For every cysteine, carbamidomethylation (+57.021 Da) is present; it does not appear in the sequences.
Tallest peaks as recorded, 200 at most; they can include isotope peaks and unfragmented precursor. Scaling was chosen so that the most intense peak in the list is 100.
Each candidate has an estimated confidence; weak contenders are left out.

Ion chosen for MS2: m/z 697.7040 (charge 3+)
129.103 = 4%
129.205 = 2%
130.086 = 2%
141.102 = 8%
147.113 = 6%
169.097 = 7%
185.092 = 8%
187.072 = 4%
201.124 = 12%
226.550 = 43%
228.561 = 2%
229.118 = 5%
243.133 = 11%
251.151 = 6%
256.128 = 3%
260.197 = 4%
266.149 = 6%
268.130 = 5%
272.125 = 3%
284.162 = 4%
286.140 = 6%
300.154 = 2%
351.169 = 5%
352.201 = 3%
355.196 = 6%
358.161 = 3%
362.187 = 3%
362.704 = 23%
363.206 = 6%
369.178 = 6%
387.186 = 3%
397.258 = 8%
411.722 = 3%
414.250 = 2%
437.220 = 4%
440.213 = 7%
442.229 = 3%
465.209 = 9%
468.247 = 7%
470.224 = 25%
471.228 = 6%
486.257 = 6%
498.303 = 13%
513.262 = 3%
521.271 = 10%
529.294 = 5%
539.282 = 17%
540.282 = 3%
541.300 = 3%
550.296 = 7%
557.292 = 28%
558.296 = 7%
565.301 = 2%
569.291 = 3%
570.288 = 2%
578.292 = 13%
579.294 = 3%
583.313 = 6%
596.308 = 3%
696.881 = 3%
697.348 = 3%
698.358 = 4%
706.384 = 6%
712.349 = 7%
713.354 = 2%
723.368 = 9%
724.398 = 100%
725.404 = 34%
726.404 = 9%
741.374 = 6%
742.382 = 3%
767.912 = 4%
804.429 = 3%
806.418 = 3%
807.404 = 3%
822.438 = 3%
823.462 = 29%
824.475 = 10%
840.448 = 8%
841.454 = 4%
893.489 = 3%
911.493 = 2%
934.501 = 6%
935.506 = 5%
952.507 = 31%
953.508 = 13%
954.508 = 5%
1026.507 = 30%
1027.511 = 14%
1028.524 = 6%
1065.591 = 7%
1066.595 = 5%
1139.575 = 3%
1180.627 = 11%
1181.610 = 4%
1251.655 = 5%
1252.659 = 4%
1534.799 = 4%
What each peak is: y1-18 at 129.103 | y1-17 at 130.086 | a2 at 141.102 | y1 at 147.113 | b2 at 169.097 | internal PS at 185.092 | internal AD at 187.072 | internal TV at 201.124 | internal DI at 229.118 | internal IE at 243.133 | internal HL at 251.151 | b3 at 256.128 | y2 at 260.197 | internal VPS-18 at 266.149 | internal PST-18 at 268.130 | internal VPS at 284.162 | internal PST at 286.140 | internal ADI at 300.154 | internal THL at 352.201 | internal PSVA at 355.196 | internal DIE at 358.161 | y6^2+ at 362.704 | y6^2+ iso1 at 363.206 | internal PSTT at 387.186 | y3 at 397.258 | b5-18 at 440.213 | internal PETH at 465.209 | y8-17^2+ at 468.247 | internal PSVAD at 470.224 | internal PSVAD iso1 at 471.228 | internal PSTTV at 486.257 | y4 at 498.303 | a6 at 529.294 | b6-18 at 539.282 | b6-18 iso1 at 540.282 | b6 at 557.292 | b6 iso1 at 558.296 | internal PETHL at 578.292 | internal PETHL iso1 at 579.294 | y6-18 at 706.384 | b8-18 at 723.368 | y6 at 724.398 | y6 iso1 at 725.404 | y6 iso2 at 726.404 | b8 at 741.374 | b8 iso1 at 742.382 | y14^2+ at 767.912 | b9-18 at 822.438 | y7 at 823.462 | b9 at 840.448 | b9 iso1 at 841.454 | b10-18 at 893.489 | b10 at 911.493 | y8-18 at 934.501 | y8-18 iso1 at 935.506 | y8 at 952.507 | y8 iso1 at 953.508 | y8 iso2 at 954.508 | b11 at 1026.507 | b11 iso1 at 1027.511 | y9 at 1065.591 | y9 iso1 at 1066.595 | b12 at 1139.575 | y10 at 1180.627 | y11 at 1251.655 | y11 iso1 at 1252.659 | y14 at 1534.799
First choice: APSTTVPSVADIEVPETHLK
Estimated confidence: confident, 99%
Theoretical neutral mass: 2090.0895 Da; Precursor error: +0.3 ppm; Cleavages seen: 14 of 19; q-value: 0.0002; Protein match: 60S ribosomal protein L7 (FOMPIDRAFT_1024565, S8E162); Protein positions: 2-21; Order not fixed by the main ion series: A1-P2, T4-V6, P7-S8, P15-E16

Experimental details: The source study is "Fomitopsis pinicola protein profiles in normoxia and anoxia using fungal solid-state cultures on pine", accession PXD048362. The sample is from Fomitopsis pinicola. The protease here was trypsin. Data were collected on Orbitrap Exploris 480.